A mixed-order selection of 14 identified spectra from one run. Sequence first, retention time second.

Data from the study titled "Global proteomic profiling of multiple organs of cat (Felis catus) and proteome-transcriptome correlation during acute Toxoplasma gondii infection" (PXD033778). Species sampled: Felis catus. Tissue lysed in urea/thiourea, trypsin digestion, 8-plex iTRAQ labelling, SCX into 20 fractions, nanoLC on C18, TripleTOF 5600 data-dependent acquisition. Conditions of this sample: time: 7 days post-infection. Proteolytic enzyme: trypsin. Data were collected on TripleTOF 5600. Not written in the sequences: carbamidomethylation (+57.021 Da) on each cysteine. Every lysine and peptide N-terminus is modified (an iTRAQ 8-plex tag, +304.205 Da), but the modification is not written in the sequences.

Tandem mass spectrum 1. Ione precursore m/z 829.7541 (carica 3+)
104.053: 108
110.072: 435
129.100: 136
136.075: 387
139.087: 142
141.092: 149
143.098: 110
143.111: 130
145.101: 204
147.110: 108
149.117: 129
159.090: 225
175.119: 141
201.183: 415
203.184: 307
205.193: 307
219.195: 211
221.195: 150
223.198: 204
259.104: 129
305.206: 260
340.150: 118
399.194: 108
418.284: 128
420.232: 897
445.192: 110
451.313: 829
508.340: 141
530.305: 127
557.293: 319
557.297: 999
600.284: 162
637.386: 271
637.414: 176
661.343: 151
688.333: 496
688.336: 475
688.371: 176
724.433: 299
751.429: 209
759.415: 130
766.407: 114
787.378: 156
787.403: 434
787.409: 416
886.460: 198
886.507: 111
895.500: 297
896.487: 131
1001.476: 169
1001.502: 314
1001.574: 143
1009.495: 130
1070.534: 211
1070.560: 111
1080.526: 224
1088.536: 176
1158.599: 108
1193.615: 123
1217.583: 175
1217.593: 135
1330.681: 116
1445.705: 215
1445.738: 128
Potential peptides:
1) DHMVVDSELDFGNSWK: 99%
Explained peaks: 104.05 -> Imm-M, 110.07 -> Imm-H, 159.09 -> Imm-W, 259.10 -> internal GNS, 420.23 -> b1, 445.19 -> internal DSEL, 451.31 -> y1, 557.30 -> b2, 600.28 -> b8-18^2, 637.39 -> y2, 688.34 -> b3, 724.43 -> y3, 759.42 -> a4, 787.41 -> b4, 886.46 -> b5, 895.50 -> y5, 1001.50 -> b6, 1070.53 -> b7-18, 1088.54 -> b7, 1217.58 -> b8, 1330.68 -> b9, 1445.71 -> b10
tR = 31.8 min

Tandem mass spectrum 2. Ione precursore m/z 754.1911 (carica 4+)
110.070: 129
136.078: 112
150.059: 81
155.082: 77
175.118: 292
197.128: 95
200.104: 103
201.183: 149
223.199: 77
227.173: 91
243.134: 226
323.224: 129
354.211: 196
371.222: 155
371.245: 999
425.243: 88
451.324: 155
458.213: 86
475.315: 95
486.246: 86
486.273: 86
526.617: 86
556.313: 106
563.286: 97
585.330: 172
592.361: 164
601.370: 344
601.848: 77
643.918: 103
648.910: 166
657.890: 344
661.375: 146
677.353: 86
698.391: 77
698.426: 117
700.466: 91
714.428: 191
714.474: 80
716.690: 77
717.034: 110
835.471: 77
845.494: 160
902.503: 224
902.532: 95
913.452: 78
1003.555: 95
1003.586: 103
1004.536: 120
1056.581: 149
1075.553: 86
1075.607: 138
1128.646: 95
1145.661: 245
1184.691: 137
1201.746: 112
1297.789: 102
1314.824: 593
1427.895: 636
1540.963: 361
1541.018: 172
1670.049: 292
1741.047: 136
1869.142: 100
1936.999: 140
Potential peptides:
1) GLLRPSTATLLLEAQAATGFLVDPVR: 99%
Explained peaks: 175.12 -> y1, 197.13 -> internal PV, 200.10 -> internal AQ, 243.13 -> internal LE, 354.21 -> y3-17, 371.25 -> y3, 425.24 -> internal LVDP, 475.32 -> b2, 486.27 -> y4, 585.33 -> y5, 592.36 -> b9-18^2, 601.37 -> b9^2, 648.91 -> b10-18^2, 698.43 -> y6, 845.49 -> y7, 902.50 -> y8, 1003.56 -> y9, 1056.58 -> y10-18, 1184.69 -> b9-17, 1297.79 -> b10-17, 1314.82 -> b10, 1427.90 -> b11, 1540.96 -> b12, 1741.05 -> b14, 1869.14 -> b15
tR = 45.8 min

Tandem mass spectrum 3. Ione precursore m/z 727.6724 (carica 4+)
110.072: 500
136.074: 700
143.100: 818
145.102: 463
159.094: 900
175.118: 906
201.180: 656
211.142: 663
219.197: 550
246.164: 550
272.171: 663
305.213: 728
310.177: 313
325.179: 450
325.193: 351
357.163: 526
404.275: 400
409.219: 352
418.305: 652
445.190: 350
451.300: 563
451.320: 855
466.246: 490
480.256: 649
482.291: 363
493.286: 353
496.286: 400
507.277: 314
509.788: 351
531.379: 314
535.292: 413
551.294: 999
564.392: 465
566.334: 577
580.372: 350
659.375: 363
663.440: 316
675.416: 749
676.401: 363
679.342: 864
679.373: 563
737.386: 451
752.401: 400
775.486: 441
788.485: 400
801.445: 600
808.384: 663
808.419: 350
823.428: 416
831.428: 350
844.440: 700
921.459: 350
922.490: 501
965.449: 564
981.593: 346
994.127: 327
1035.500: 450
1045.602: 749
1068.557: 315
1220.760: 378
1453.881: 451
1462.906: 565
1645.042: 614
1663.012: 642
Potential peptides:
1) IIAKGEELLSPLNLEQAAYAR: 99%
Explained peaks: 136.07 -> Imm-Y, 175.12 -> y1, 305.21 -> cleaved tag, 409.22 -> y3, 480.26 -> y4, 531.38 -> b2, 551.29 -> y5, 675.42 -> b7^2, 679.34 -> y6, 788.49 -> b9^2, 808.38 -> y7, 844.44 -> y15^2, 921.46 -> y8, 1035.50 -> y9, 1220.76 -> b6, 1462.91 -> b8, 1645.04 -> b10-18, 1663.01 -> b10
tR = 43.1 min

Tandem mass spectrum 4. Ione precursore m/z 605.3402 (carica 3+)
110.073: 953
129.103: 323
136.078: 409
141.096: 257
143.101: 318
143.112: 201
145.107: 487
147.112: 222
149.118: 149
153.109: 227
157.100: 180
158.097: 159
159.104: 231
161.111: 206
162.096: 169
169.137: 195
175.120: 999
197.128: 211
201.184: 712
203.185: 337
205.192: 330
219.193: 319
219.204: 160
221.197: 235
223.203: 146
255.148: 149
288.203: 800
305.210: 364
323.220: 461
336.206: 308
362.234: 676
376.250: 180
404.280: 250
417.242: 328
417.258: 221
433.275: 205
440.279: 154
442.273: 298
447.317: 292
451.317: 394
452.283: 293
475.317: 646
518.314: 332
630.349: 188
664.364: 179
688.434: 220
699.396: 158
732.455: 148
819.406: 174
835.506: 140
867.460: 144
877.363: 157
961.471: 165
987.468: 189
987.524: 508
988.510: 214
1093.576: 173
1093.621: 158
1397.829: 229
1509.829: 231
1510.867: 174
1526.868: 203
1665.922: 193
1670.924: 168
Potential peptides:
1) GLPVRPASLSDELR: 90%
Explained peaks: 175.12 -> y1, 288.20 -> y2, 305.21 -> cleaved tag, 362.23 -> b1, 417.24 -> y3, 447.32 -> a2, 475.32 -> b2, 699.40 -> b11^2, 819.41 -> y7, 987.52 -> y9, 1397.83 -> b11, 1509.83 -> b12-17, 1526.87 -> b12
tR = 26.5 min

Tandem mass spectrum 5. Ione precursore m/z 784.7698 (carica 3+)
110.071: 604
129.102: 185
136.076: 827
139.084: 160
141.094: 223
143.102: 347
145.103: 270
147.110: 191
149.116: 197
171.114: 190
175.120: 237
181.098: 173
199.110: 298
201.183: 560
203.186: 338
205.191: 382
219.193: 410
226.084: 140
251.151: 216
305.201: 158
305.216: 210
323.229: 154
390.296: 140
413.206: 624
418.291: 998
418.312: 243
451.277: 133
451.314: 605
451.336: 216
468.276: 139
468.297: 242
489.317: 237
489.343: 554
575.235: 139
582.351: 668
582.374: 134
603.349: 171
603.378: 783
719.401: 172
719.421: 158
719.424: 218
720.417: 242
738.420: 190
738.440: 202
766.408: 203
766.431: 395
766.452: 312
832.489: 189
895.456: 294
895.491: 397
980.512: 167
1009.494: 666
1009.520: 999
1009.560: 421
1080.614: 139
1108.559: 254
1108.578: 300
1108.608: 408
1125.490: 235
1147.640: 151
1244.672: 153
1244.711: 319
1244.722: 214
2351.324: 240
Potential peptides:
1) LAGGYENVPTVDIHMK: 99%
Explained peaks: 110.07 -> Imm-H, 136.08 -> Imm-Y, 251.15 -> internal IH, 390.30 -> a1, 418.29 -> b1, 451.31 -> y1, 489.34 -> b2, 582.35 -> y2, 603.38 -> b4, 719.42 -> y3, 738.44 -> a5, 766.43 -> b5, 832.49 -> y4, 895.46 -> y13-17^2, 895.49 -> b6, 1009.52 -> b7, 1108.61 -> b8, 1147.64 -> y7, 1244.71 -> y8
tR = 29.6 min

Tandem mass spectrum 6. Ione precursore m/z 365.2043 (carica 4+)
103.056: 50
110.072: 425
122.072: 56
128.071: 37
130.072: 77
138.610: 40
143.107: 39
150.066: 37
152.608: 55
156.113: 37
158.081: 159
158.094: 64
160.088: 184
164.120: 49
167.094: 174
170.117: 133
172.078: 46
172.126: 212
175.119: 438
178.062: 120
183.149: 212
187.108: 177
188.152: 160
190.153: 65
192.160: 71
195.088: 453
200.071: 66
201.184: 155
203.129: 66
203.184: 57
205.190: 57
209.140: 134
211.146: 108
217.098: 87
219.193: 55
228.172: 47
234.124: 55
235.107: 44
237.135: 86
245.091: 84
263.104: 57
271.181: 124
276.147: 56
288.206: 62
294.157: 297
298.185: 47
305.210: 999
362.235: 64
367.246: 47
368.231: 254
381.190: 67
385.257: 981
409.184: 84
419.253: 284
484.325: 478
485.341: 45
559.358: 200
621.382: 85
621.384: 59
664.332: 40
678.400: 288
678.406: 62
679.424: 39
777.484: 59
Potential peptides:
1) NFDVGHVPIR: 99%
Explained peaks: 110.07 -> Imm-H, 158.09 -> y1-17, 175.12 -> y1, 271.18 -> y2-17, 288.21 -> y2, 294.16 -> internal VGH, 305.21 -> cleaved tag, 367.25 -> y3-18, 368.23 -> y3-17, 385.26 -> y3, 409.18 -> internal DVGH, 419.25 -> b1, 484.33 -> y4, 621.38 -> y5, 664.33 -> b3-17, 678.41 -> y6, 777.48 -> y7
tR = 23.6 min

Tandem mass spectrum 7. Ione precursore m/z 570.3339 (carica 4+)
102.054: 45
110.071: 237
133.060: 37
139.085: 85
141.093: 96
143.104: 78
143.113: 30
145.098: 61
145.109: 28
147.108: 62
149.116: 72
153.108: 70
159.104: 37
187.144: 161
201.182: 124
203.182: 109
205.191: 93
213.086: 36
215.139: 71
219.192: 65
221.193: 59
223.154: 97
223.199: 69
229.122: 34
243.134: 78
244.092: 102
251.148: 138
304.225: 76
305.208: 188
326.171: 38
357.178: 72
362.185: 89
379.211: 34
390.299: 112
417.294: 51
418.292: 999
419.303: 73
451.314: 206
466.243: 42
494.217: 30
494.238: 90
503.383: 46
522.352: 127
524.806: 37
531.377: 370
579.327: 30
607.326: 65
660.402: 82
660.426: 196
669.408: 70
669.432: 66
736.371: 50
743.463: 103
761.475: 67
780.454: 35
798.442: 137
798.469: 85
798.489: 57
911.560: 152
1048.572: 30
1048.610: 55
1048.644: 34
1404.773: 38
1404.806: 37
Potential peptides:
1) LLETIDQLHLEFAK: 99%
Explained peaks: 102.05 -> Imm-E, 110.07 -> Imm-H, 187.14 -> internal TI-28, 215.14 -> internal TI, 223.15 -> internal LH-28, 243.13 -> internal LE, 244.09 -> internal DQ, 251.15 -> internal LH, 357.18 -> internal IDQ, 379.21 -> internal QLH, 390.30 -> a1, 418.29 -> b1, 451.31 -> y1, 494.24 -> internal DQLH, 503.38 -> a2, 522.35 -> y2, 524.81 -> y6^2, 531.38 -> b2, 660.43 -> b3, 669.43 -> y3, 743.46 -> b4-18, 761.48 -> b4, 780.45 -> y4-18, 798.47 -> y4, 911.56 -> y5, 1048.61 -> y6, 1404.77 -> y9
tR = 43.2 min

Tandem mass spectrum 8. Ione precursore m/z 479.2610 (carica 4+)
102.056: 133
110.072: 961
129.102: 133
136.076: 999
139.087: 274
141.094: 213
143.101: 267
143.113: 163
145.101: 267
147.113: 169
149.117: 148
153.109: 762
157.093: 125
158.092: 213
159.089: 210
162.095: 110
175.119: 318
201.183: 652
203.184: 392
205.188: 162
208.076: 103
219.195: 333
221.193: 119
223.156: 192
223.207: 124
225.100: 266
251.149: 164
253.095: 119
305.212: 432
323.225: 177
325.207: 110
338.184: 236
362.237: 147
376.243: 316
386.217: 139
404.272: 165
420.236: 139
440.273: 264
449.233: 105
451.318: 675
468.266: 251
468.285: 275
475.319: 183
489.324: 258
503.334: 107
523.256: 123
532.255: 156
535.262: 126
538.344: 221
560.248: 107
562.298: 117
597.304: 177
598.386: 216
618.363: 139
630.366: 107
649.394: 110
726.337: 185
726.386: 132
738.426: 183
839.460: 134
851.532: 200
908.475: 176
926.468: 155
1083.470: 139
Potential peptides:
1) YEELSHLAESK: 98%
Explained peaks: 102.06 -> Imm-E, 110.07 -> Imm-H, 136.08 -> Imm-Y, 305.21 -> cleaved tag, 440.27 -> a1, 451.32 -> y1, 468.29 -> b1, 523.26 -> b6-18^2, 538.34 -> y2, 649.39 -> y3-18, 738.43 -> y4, 839.46 -> b4, 908.48 -> b5-18, 926.47 -> b5
tR = 29.2 min

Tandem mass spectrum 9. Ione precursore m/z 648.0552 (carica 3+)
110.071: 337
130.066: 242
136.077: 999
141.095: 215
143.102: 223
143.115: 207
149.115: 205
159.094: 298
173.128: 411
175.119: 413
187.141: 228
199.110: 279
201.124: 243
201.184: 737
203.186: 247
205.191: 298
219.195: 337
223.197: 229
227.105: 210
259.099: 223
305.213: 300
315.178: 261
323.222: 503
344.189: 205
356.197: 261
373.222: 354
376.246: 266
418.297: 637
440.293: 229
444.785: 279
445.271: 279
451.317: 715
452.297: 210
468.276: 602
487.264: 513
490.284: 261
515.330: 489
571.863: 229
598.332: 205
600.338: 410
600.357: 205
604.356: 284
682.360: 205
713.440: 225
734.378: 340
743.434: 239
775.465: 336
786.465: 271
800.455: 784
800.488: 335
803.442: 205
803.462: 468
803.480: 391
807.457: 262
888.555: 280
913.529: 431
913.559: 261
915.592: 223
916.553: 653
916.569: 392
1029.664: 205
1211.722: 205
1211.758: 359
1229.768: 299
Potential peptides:
1) RVNELLLSILNPTR: 99%
Explained peaks: 175.12 -> y1, 305.21 -> cleaved tag, 356.20 -> y3-17, 373.22 -> y3, 487.26 -> y4, 515.33 -> b6^2, 571.86 -> b7^2, 600.34 -> y5, 713.44 -> y6, 800.46 -> y7, 803.46 -> b4, 888.56 -> a5, 913.56 -> y8, 916.55 -> b5, 1211.76 -> b8-18, 1229.77 -> b8
tR = 41.0 min

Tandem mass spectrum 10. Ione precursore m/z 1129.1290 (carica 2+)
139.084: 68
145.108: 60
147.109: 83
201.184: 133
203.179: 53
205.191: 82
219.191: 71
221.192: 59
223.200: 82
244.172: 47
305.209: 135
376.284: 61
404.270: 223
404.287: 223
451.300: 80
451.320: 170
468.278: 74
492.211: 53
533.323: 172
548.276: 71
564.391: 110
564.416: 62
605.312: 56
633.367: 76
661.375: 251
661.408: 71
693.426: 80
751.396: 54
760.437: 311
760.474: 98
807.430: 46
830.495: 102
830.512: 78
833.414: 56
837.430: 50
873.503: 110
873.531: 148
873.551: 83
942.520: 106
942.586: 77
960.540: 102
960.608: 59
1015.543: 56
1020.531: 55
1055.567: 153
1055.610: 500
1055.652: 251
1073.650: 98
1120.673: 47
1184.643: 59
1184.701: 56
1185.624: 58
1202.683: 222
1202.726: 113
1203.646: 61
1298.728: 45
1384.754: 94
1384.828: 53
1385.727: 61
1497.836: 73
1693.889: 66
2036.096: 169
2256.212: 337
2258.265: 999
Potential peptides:
1) VEQVLSLEPQHELK: 90%
Explained peaks: 305.21 -> cleaved tag, 376.28 -> a1, 404.29 -> b1, 451.32 -> y1, 533.32 -> b2, 564.39 -> y2, 661.38 -> b3, 693.43 -> y3, 760.44 -> b4, 830.51 -> y4, 873.53 -> b5, 960.54 -> b6, 1055.61 -> y6, 1055.65 -> b7-18, 1073.65 -> b7, 1184.64 -> y7, 1184.70 -> b8-18, 1202.68 -> b8, 1384.75 -> y9, 1497.84 -> y10, 1693.89 -> b12
tR = 31.1 min

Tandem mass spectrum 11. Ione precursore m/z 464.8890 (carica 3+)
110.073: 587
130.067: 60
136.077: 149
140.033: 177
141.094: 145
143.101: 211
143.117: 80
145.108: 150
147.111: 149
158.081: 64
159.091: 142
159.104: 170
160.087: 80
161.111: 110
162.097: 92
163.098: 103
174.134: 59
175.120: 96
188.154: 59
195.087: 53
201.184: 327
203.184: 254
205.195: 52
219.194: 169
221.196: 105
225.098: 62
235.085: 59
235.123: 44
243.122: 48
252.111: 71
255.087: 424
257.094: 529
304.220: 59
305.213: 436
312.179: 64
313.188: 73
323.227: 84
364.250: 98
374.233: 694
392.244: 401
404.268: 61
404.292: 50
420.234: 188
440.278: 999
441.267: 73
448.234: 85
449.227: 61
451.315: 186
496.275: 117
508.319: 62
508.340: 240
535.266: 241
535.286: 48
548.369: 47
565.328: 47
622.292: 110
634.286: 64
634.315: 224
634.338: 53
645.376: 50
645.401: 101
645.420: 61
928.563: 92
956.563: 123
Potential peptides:
1) DDSHWWSR: 98%
Explained peaks: 110.07 -> Imm-H, 159.09 -> Imm-W, 175.12 -> y1, 305.21 -> cleaved tag, 392.24 -> a1, 420.23 -> b1, 448.23 -> y3, 535.27 -> b2, 622.29 -> b3, 634.32 -> y4
tR = 22.8 min

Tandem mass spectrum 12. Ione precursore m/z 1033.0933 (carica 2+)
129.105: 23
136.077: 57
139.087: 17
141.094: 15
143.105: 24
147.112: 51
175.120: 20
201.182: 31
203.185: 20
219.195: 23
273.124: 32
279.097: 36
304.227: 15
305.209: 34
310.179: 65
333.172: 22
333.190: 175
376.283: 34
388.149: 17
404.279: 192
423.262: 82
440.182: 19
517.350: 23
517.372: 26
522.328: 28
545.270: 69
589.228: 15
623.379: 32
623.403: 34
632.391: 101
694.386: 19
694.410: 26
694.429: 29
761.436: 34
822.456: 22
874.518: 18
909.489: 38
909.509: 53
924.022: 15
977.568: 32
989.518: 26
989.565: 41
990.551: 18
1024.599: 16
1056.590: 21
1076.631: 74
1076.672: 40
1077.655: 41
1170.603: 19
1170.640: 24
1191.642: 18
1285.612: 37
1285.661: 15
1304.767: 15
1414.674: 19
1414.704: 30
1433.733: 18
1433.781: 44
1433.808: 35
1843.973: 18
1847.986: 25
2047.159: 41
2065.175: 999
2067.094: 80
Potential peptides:
1) VIDELDVKPDGTR: 99%
Explained peaks: 175.12 -> y1, 333.19 -> y3, 376.28 -> a1, 404.28 -> b1, 517.37 -> b2, 545.27 -> y5, 632.39 -> b3, 761.44 -> b4, 822.46 -> y12-18^2, 874.52 -> b5, 977.57 -> y6, 989.57 -> b6, 1076.63 -> y7, 1191.64 -> y8, 1304.77 -> y9, 1433.78 -> y10, 2065.18 -> parent
tR = 27.1 min

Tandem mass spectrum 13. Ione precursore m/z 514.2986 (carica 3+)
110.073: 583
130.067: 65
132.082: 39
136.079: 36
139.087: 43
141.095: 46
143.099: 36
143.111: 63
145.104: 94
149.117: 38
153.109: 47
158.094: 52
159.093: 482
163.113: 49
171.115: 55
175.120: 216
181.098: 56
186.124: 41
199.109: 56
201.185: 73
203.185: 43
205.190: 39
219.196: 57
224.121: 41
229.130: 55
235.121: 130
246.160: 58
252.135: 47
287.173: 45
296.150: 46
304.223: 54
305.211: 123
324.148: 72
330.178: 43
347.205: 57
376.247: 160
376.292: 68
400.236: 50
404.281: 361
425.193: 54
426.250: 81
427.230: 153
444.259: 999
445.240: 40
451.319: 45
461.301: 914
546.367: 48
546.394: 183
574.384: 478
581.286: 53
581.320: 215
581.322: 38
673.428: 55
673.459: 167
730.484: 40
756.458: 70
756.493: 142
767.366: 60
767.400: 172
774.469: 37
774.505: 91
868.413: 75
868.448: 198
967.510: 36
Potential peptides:
1) VGIVTWHPTAR: 99%
Explained peaks: 110.07 -> Imm-H, 158.09 -> y1-17, 159.09 -> Imm-W, 171.12 -> internal GI, 175.12 -> y1, 181.10 -> internal PT-18, 199.11 -> internal PT, 229.13 -> y2-17, 235.12 -> internal HP, 246.16 -> y2, 296.15 -> internal WH-28, 305.21 -> cleaved tag, 324.15 -> internal WH, 330.18 -> y3-17, 347.21 -> y3, 376.29 -> a1, 404.28 -> b1, 425.19 -> internal TWH, 426.25 -> y4-18, 427.23 -> y4-17, 444.26 -> y4, 461.30 -> b2, 546.39 -> a3, 574.38 -> b3, 581.32 -> y5, 673.46 -> b4, 756.49 -> b5-18, 767.40 -> y6, 774.51 -> b5, 868.45 -> y7, 967.51 -> y8
tR = 26.3 min

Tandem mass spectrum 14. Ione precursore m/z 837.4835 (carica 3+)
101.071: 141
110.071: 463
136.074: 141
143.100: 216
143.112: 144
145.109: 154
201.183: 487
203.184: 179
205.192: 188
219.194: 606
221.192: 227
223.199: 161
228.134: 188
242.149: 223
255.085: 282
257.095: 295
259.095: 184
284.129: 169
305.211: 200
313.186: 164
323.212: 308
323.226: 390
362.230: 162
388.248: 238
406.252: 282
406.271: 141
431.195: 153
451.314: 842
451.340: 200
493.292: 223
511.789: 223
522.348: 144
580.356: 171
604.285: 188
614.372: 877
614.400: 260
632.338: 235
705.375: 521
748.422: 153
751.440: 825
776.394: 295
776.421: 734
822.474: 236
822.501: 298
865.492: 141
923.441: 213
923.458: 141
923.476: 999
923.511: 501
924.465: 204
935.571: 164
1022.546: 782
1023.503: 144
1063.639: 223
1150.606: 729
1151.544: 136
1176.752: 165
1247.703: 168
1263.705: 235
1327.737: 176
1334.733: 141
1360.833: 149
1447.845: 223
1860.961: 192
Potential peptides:
1) TSPDAFVQLALQLAHYK: 99%
Explained peaks: 101.07 -> Imm-Q, 110.07 -> Imm-H, 136.07 -> Imm-Y, 228.13 -> internal VQ, 242.15 -> internal QL, 305.21 -> cleaved tag, 313.19 -> internal QLA, 431.20 -> internal PDAF, 451.31 -> y1, 493.29 -> b2, 614.37 -> y2, 705.38 -> b4, 751.44 -> y3, 776.42 -> b5, 822.47 -> y4, 923.48 -> b6, 935.57 -> y5, 1022.55 -> b7, 1063.64 -> y6, 1150.61 -> b8, 1263.71 -> b9, 1334.73 -> b10, 1360.83 -> y9
tR = 44.0 min